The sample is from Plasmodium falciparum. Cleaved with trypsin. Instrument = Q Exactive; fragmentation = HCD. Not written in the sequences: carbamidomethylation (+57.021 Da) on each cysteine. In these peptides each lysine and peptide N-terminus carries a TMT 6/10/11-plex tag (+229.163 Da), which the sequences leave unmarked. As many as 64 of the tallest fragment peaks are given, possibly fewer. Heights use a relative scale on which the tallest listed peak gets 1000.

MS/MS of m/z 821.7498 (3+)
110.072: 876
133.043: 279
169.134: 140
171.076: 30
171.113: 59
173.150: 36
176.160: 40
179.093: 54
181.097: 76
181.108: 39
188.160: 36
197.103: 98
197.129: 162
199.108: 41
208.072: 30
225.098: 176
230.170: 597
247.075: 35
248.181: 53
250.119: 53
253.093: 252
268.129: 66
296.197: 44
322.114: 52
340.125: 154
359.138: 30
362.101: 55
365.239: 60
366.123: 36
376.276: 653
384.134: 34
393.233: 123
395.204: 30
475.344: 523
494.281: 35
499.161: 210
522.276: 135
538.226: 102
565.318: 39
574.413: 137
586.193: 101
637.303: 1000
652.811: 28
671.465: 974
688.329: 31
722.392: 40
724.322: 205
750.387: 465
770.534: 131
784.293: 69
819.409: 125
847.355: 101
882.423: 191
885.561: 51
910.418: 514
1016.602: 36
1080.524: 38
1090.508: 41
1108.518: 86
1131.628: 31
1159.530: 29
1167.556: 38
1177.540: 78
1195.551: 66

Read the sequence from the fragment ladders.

Precursor record: m/z 821.7498 | charge 3+ | neutral mass 2462.228 Da.

Reading the y ions from the C-terminus, with water plus a proton (19.018) as the start:
y1 376.276: +357.258 = K(+229.16)
y2 475.344: +99.068 = V
y3 574.413: +99.069 = V
y4 671.465: +97.052 = P
y5 770.534: +99.069 = V
y6 885.561: +115.027 = D
y7 1016.602: +131.041 = M
y8 1131.628: +115.026 = a gap consistent with D
From the last y ion to the whole peptide (MH+): 1331.61 = an unresolved gap

The b series goes from the N-terminus, and its starting value is a proton (1.007):
b1 393.233: +392.226 = Y with the terminal +229.16
b2 522.276: +129.043 = E
b3 637.303: +115.027 = D
b4 750.387: +113.084 = L/I
b5 910.418: +160.031 = C(+57.02)
b7 1108.518: +198.100 = a gap, perhaps P + T
b8 1195.551: +87.033 = S

b 1195.551 plus y 1131.628 differs from the neutral mass plus two protons by 137.06 = H

Partial sequence: YEDLC<gap 198.100>SH<gap 115.026>MDVPVVK. Any L could be I.

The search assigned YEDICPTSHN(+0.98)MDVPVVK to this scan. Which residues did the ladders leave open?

The gap of 198.100 is PT, calculated 198.100.
The gap of 115.026 is N(+0.98), calculated 115.027.
Total: 2462.223 Da calculated, 2462.228 Da from the precursor.

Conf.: 0.99
Assigned peaks: 376.276 y1, 475.344 y2, 574.413 y3, 671.465 y4, 770.534 y5, 885.561 y6, 1016.602 y7, 1131.628 y8, 393.233 b1, 522.276 b2, 637.303 b3, 750.387 b4, 910.418 b5, 1108.518 b7, 1195.551 b8, 724.322 b10^2+, 847.355 b12^2+, 1090.508 b7-H2O, 1177.540 b8-H2O, 365.239 a1, 494.281 a2, 722.392 a4, 882.423 a5, 1080.524 a7, 1167.556 a8, 169.134 int VP-CO, 171.113 int PT-CO, 181.097 int PT-H2O, 197.103 int SH-CO, 197.129 int VP, 199.108 int PT, 225.098 int SH, 247.075 int N(+0.98)M, 253.093 int HN(+0.98), 296.197 int VPV, 322.114 int SHN(+0.98)-H2O, 340.125 int SHN(+0.98), 359.138 int CPT, 362.101 int N(+0.98)MD, 384.134 int HN(+0.98)M, 499.161 int HN(+0.98)MD, 538.226 int PTSHN(+0.98), 110.072 Imm-H, 133.043 Imm-C(cam), 230.170 whole tag